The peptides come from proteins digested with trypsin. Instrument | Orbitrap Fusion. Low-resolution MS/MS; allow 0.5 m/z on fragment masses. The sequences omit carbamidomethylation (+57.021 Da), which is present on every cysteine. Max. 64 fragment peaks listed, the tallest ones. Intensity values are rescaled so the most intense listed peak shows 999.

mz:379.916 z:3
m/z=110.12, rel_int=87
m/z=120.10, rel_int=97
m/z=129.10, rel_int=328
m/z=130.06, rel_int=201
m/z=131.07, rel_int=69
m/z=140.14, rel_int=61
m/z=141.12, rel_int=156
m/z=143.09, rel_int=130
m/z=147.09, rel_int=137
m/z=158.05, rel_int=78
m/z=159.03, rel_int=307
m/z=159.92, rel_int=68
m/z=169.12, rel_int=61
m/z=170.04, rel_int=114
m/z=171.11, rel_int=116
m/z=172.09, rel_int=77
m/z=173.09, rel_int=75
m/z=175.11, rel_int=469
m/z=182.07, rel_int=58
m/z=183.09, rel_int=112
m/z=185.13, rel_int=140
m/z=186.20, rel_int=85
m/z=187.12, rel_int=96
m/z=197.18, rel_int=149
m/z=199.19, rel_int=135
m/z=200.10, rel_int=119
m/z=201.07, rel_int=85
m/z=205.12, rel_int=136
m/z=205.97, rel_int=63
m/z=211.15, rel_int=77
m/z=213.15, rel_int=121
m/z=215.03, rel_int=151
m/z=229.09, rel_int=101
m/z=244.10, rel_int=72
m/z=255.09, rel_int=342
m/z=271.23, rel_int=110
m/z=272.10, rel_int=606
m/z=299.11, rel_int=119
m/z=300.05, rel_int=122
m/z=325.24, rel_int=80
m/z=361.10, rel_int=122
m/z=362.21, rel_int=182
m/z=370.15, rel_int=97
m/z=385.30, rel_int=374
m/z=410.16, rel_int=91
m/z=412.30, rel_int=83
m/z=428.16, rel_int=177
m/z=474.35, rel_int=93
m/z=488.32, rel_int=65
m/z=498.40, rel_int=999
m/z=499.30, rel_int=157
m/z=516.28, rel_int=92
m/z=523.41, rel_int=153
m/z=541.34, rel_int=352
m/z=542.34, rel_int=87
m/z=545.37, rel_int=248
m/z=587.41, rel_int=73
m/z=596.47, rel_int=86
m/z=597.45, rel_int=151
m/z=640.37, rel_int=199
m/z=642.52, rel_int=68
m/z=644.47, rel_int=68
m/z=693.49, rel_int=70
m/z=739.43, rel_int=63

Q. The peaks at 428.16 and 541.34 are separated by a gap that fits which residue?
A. Taking the difference yields 113.18, in agreement with leucine or isoleucine (L/I), residue mass 113.08.

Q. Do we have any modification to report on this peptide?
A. The answer is no.

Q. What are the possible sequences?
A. KAVELVILPR
How sure: 0.99

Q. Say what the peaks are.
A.
  498.40 y4+
  272.10 y2+
  175.11 y1+
  385.30 y3+
  541.34 b5+
  255.09 y2-NH3+
  640.37 b6+
  428.16 b4+
  499.30 y4+ M+1
  597.45 y5+
  299.11 b3+ or y5++
  183.09 b2-NH3+
  271.23 a3+ or b5++
  542.34 b5+ M+1
  158.05 y1-NH3+
  693.49 y6-NH3+
  182.07 b2-H2O+

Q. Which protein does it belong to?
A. Magnesium-chelatase subunit ChlD, chloroplastic (CHLD, Q9SJE1), residues 388 to 397; it is shared, with other genes numbering 2.

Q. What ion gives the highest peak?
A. The ion at m/z 498.40 is y4+, corresponding to the last 4 residues (ILPR), charge 1+.

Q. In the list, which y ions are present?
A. y1, y2, y3, y4 and y5.

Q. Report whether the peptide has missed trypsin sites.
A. 1, C-terminal to K1.